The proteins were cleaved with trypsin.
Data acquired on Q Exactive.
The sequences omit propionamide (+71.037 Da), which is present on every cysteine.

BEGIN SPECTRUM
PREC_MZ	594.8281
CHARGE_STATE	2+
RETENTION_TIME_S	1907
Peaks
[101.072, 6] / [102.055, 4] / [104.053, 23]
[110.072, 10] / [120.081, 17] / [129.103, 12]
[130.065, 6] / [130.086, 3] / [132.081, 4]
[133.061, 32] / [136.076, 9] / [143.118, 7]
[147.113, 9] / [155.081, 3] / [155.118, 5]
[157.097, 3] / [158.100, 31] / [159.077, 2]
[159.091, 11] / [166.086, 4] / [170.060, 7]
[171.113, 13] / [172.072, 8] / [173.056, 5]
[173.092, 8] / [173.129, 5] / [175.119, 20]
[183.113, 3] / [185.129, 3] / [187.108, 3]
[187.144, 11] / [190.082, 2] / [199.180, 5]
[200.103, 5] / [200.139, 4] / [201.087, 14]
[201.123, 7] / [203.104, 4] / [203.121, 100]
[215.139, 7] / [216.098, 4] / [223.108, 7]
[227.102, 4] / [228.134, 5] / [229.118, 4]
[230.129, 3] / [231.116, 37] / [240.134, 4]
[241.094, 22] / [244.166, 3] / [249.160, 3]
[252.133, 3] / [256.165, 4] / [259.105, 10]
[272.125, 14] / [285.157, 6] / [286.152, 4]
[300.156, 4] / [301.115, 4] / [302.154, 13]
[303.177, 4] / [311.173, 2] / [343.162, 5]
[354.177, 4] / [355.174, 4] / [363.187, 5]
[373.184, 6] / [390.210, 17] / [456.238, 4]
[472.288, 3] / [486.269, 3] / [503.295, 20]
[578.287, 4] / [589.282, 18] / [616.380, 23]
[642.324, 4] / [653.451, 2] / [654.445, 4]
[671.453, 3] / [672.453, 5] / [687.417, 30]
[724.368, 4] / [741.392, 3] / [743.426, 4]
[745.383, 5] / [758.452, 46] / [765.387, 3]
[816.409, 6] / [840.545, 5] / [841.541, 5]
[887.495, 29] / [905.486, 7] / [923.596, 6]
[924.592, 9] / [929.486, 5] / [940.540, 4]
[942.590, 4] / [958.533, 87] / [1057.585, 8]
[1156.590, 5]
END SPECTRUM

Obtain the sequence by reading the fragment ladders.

From precursor m/z 594.8281 and charge 2+, the neutral mass comes to 1187.642 Da.

y-ion series, C-terminus onward, starting at 19.018 (water plus a proton):
y1 175.119: +156.101 = R
y2 303.177: +128.058 = Q
y3 390.210: +87.033 = S
y4 503.295: +113.085 = L/I
y5 616.380: +113.085 = L/I
y6 687.417: +71.037 = A
y7 758.452: +71.035 = A
y8 887.495: +129.043 = E
y9 958.533: +71.038 = A
Going from the last y ion to the whole peptide (MH+): 230.12 = possibly M + V (order not shown)

Take a proton (1.007) as the start and read the b series from the N-terminus:
b2 231.116: +230.109 = possibly E + T, or M + V (order not shown)
b3 302.154: +71.038 = A

These singly charged ions give only part of the sequence: [230.109]AEAALLSQR. I and L are not distinguished.

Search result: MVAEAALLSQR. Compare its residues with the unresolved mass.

- MV: calculated 230.109, observed 230.109
Total: 1187.633 Da calculated, 1187.642 Da from the precursor.

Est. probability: 99%
Identified fragments: 101.07: immonium Q, 102.06: immonium E, 104.05: immonium M, 143.12: int(VA-28), 171.11: int(VA), 173.09: int(AE-28), 173.13: int(LS-28), 175.12: y1, 183.11: int(LS-18), 185.13: int(AL), 201.09: int(AE), 201.12: int(LS), 203.12: a2, 216.10: int(SQ), 231.12: b2, 256.17: int(AAL), 272.13: int(AEA), 286.15: y2-17, 300.16: int(VAE), 302.15: b3, 303.18: y2, 343.16: int(AEAA), 373.18: y3-17, 390.21: y3, 486.27: y4-17, 503.30: y4, 616.38: y5, 687.42: y6, 758.45: y7, 887.50: y8, 958.53: y9